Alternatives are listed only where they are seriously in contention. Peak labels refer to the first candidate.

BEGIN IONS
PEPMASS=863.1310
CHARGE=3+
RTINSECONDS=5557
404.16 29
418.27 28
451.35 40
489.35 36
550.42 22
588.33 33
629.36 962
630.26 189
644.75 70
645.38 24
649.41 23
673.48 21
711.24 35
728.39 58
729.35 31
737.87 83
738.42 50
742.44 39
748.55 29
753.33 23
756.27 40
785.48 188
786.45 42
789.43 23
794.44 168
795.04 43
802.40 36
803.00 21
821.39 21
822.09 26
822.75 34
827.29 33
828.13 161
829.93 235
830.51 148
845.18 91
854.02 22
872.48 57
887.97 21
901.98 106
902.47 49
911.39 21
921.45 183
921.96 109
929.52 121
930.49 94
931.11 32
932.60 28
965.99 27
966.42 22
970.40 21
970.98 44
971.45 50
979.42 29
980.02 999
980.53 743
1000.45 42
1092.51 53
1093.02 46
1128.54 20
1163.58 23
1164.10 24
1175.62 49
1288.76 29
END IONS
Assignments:
| m/z | ion |
|---|---|
| 404.16 | y4 |
| 418.27 | b1 |
| 489.35 | b2 |
| 629.36 | y7 |
| 630.26 | y7 isotope |
| 728.39 | y8 |
| 729.35 | y8 isotope |
| 737.87 | b12++ |
| 785.48 | y9 or b6 |
| 794.44 | b13++ |
| 829.93 | b14++ |
| 872.48 | y10 |
| 901.98 | y19++ or b16++ |
| 921.45 | b17-H2O++ |
| 929.52 | y11 |
| 932.60 | b7 |
| 980.02 | b18++ |
| 1000.45 | y12 |
| 1175.62 | b9 |
| 1288.76 | b10 |
Peptide: [+304.2071]-LAGPAAFNELGELAGSGVPGAAASR - high, 99%
Chemical formula: C107[13C]7H184N30[15N]2O36 | Calculated monoisotopic mass: 2586.3727 Da | Precursor mass error: -0.6 ppm | Explained intensity: 58% | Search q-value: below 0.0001 | Protein's organism: Streptomyces formicae | Neutral mass: 2586.371 Da | Stretches of unproven order: G3-F7, N8-E9, G11-E12, S16-G17, P19-A21, A22-R25

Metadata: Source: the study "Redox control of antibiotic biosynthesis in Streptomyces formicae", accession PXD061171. Species: Streptomyces formicae. Experimental condition: material: whole-cell biomass; medium: SFM agar; time: 5 days growth. The digestion used trypsin. How were the spectra acquired? On Orbitrap Eclipse, using CID. Expect fragment mass errors of up to 0.5 m/z.